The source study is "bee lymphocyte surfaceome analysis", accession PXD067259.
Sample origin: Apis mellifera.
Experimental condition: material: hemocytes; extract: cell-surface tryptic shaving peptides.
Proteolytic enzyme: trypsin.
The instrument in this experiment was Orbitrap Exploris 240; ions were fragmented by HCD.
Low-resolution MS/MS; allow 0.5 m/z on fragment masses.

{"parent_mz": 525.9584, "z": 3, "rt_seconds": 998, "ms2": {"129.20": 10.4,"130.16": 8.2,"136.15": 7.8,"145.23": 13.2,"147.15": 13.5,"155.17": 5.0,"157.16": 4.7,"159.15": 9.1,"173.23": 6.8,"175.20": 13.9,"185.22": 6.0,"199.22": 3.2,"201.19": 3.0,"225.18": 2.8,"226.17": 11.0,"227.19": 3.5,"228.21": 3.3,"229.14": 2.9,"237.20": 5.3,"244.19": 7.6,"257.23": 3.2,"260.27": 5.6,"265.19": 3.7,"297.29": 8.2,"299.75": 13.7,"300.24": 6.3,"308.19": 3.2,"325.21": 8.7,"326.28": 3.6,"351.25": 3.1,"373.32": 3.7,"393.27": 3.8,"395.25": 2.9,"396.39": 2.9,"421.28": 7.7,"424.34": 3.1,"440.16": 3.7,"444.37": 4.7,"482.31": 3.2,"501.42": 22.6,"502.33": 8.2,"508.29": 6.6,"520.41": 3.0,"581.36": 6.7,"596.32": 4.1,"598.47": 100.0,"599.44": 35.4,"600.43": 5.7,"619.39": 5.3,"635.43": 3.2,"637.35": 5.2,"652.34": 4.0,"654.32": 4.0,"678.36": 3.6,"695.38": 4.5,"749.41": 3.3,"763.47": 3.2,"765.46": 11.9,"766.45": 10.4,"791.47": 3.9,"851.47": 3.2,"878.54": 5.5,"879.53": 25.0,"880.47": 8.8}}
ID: IAVHSEQNVPGAVVR, probability 0.99
Calculated monoisotopic mass: 1574.8529 Da
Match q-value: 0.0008
Species: Apis mellifera
Neutral mass: 1574.853 Da
Peak annotations: y1 +R 175.20 | y3 +VV 373.32 | y4 +A 444.37 | y5 +G 501.42 | y6 +P 598.47 | y6^2 299.75 | b2 +IA 185.22 | b4 +VH 421.28 | b5 +S 508.29 | b6 +E 637.35 | b7 +Q 765.46 | b8 +N 879.53 | y2-17 257.23 | y6-17 581.36 | b6-18 619.39 | y5 iso1 502.33 | y6 iso1 599.44 | b8 iso1 880.47